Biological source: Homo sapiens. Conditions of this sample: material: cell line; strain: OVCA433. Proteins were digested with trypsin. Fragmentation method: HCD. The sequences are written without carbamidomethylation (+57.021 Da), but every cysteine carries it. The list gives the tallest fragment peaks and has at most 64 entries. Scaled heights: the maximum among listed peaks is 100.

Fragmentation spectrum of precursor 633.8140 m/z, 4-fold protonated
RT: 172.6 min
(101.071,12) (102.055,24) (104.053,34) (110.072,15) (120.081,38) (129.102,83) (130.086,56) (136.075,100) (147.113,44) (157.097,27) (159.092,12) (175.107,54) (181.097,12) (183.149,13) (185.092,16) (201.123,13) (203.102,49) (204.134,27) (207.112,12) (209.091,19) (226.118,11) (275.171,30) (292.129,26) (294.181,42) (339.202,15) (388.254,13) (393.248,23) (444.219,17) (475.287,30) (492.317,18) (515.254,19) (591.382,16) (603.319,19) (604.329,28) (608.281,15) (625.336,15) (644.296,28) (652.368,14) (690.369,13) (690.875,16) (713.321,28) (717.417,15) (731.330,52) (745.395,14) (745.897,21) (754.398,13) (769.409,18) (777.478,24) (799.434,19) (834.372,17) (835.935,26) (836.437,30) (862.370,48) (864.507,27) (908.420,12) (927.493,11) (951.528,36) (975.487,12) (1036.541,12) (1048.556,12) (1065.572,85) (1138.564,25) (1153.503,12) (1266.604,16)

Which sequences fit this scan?
SRAEAESMYQIKYEELQ[Deamidated]SLAGK
Estimated confidence: 0.99

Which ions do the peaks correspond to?
101.07 -> Imm-Q, 102.06 -> Imm-E, 104.05 -> Imm-M, 129.10 -> y_1-H2O, 130.09 -> y_1-NH3, 136.08 -> Imm-Y, 147.11 -> y_1, 201.12 -> int SL, 204.13 -> y_2, 275.17 -> y_3, 292.13 -> int YQ, 388.25 -> y_4, 444.22 -> b_4, 475.29 -> y_5, 515.25 -> b_5, 604.33 -> y_6, 644.30 -> b_6, 690.37 -> y_12²⁺, 690.88 -> y_12²⁺ 13C, 713.32 -> b_7-H2O, 717.42 -> y_7, 731.33 -> b_7, 745.40 -> y_13-H2O²⁺, 745.90 -> y_13-H2O²⁺ 13C, 754.40 -> y_13²⁺, 834.37 -> a_8, 835.94 -> y_14²⁺, 836.44 -> y_14²⁺ 13C, 862.37 -> b_8, 908.42 -> b_15²⁺, 1138.56 -> y_10, 1153.50 -> b_10
Probable second peptide in the scan: TTNSSWVVVFK (2+, m/z 634.34): 203.10 -> b_2, 294.18 -> y_2, 393.25 -> y_3, 492.32 -> y_4, 591.38 -> y_5, 951.53 -> y_8, 1065.57 -> y_9